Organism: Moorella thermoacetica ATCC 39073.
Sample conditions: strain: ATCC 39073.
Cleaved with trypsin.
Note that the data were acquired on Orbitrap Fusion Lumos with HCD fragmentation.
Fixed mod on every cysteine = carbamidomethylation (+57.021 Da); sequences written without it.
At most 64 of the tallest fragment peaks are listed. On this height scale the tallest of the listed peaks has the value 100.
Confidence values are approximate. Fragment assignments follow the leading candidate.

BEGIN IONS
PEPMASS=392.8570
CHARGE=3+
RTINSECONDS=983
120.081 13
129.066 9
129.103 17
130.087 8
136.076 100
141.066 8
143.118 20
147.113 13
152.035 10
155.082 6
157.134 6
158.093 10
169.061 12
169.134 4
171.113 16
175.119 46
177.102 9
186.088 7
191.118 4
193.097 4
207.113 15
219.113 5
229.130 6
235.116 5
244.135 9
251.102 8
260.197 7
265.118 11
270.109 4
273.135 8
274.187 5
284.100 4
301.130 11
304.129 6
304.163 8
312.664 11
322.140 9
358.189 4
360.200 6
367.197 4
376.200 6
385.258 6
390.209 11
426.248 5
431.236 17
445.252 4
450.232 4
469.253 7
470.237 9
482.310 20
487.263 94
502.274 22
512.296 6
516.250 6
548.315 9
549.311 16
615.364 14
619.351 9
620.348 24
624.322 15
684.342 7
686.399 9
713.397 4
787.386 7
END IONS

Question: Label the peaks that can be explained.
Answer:
- y(1) +R, 175.119
- y(3) +TN, 390.209
- y(4) +P, 487.263
- y(4) 2+, 244.135
- y(5) +H, 624.322
- y(5) 2+, 312.664
- y(6) +Y, 787.386
- b(2) +GQ, 186.088
- y(4)-H2O, 469.253
- y(4)-NH3, 470.237
- b(2)-NH3, 169.061
- a(2), 158.093
- int YH-CO, 273.135
- int YH, 301.130
- Imm-F, 120.081
- Imm-Y, 136.076

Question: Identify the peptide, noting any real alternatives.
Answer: GQGFYHPTNR
Estimated probability: 99%
Lower-ranked matches: n/a
Probable second peptide in the scan: VALAAGAGR, charge 2, m/z 393.24; its peaks: b(2) 171.113, y(4) 360.200, y(5) 431.236, y(6) 502.274, y(8) 686.399